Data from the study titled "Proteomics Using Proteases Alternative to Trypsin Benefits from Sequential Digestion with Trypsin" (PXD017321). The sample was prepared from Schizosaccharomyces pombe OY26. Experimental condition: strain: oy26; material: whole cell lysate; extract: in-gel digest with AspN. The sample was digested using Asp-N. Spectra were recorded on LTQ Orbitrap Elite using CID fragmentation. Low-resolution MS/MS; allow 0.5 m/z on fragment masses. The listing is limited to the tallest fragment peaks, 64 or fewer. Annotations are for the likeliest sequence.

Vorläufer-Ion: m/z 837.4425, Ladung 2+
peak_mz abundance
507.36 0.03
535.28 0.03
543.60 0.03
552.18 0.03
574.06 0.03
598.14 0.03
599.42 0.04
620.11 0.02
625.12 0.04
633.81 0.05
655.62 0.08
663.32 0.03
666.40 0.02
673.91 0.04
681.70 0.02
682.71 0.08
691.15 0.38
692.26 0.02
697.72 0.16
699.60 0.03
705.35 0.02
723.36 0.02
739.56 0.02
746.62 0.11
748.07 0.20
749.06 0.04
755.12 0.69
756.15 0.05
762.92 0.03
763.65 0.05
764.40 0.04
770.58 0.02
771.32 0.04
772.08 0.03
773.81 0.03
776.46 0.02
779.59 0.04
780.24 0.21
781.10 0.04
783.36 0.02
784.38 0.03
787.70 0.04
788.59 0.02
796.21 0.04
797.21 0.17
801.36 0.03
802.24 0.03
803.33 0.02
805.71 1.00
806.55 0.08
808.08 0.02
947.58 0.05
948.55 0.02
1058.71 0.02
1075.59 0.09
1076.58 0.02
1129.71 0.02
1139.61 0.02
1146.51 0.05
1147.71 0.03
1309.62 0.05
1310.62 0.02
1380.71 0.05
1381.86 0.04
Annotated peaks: a4 at 507.36, b4 at 535.28, y5 at 599.42, b10^2+ at 655.62, a5 at 663.32, b5 or b11^2+ at 691.15, b12^2+ at 755.12, y12^2+ at 780.24, b6-H2O at 801.36, b7 at 947.58, b7 iso1 at 948.55, b8 at 1075.59, b8 iso1 at 1076.58, b9-NH3 at 1129.71, y9 at 1139.61, b9 at 1146.51, b9 iso1 at 1147.71, b10 at 1309.62, b10 iso1 at 1310.62, b11 at 1380.71, b11 iso1 at 1381.86
Best candidate: DYKKRQQKAYAKM(ox), 99%
Mass error: -0.9 ppm
Intensity explained: 41%
Bonds covered: 8 of 12
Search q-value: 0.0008
Source protein: 40 kDa peptidyl-prolyl cis-trans isomerase (wis2, Q11004)
Residues: 342-354
Observed mass: 1672.870 Da
Cleavage: one end was not made by the enzyme